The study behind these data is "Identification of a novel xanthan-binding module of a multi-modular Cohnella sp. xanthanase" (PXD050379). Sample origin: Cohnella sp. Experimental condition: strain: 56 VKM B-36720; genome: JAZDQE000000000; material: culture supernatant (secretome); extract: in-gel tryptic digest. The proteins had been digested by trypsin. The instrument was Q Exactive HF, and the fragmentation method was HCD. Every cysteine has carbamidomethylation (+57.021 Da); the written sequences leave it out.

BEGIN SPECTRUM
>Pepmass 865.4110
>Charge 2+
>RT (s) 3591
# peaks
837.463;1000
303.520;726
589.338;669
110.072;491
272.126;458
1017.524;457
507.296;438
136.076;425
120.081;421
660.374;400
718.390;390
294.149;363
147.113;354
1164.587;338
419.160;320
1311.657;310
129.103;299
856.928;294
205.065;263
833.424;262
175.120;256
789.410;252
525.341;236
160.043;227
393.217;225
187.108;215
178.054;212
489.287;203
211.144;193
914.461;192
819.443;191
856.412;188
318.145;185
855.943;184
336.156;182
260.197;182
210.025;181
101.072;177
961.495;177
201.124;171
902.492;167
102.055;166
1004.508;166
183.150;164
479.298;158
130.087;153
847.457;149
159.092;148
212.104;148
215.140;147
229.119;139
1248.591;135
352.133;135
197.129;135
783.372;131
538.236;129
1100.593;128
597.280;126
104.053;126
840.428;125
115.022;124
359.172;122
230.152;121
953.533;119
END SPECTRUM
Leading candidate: DVGM(+15.99)FFDLEAPVVM(+15.99)K
Reliability: confident, 99%
Mass error: -1.6 ppm; Intensity explained: 41%; Bonds covered: 11 of 14; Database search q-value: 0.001; Order not fixed by the main ion series: D1-G3, P11-V12
Assignments: E immonium = 102.055 | M immonium = 104.053 | F immonium = 120.081 | y1-H2O = 129.103 | y1-NH3 = 130.087 | y1 = 147.113 | a2 = 187.108 | y2-CH4SO = 230.152 | b3 = 272.126 | y2 = 294.149 | GM(+15.99)F internal = 352.133 | y3 = 393.217 | b4 = 419.160 | y5-CH4SO = 525.341 | y5 = 589.338 | y6 = 660.374 | y7 = 789.410 | precursor-H2O++ = 856.412 | y8 = 902.492 | y9-CH4SO = 953.533 | y9 = 1017.524 | y10-CH4SO = 1100.593 | y10 = 1164.587 | y11 = 1311.657